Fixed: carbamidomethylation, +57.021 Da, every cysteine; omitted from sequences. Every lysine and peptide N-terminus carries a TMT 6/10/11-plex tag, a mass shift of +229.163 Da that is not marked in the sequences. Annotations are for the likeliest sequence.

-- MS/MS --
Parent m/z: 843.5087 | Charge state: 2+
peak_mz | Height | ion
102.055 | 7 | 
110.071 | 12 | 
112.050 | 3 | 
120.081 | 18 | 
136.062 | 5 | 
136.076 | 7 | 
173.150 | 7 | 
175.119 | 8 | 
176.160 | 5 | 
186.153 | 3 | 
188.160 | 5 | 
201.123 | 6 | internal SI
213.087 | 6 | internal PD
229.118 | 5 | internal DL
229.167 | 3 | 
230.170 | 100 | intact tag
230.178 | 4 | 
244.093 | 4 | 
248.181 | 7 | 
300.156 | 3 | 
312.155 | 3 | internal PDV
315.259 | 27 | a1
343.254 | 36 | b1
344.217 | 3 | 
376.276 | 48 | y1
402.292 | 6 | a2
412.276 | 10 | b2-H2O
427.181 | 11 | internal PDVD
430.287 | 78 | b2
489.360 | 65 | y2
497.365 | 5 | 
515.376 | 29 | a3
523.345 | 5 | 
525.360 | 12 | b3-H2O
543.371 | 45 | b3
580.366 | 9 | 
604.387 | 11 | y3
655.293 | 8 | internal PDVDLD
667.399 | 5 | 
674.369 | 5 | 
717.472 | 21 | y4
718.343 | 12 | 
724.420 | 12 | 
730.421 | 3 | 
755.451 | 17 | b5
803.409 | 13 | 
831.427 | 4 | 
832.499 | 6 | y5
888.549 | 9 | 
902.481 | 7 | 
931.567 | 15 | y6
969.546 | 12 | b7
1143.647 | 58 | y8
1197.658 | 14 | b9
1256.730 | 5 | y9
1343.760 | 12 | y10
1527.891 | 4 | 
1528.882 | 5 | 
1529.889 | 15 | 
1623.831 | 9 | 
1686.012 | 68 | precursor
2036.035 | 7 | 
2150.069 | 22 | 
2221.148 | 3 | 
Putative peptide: ISIPDVDLDLK
P(correct): 99%
Mods: only the fixed ones | Monoisotopic mass: 1685.0017 Da | Mass error: +0.7 ppm | Share of listed intensity explained: 74% | Bonds covered: 9 of 10 | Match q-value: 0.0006 | From protein: Neuroblast differentiation-associated protein AHNAK (AHNAK, Q09666) | Residues: 4849-4859 | Observed mass: 1685.003 Da

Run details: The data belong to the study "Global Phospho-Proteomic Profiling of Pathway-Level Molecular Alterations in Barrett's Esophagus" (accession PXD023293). The sample comes from Homo sapiens. Sample conditions: material: esophageal biopsy; multiplexed: Barrett's esophagus, paired adjacent normal and non-Barrett's control biopsies. Protease used: trypsin. Instrument: Q Exactive HF-X. Fragment m/z values are singly charged equivalents where a charge could be assigned, and as recorded otherwise.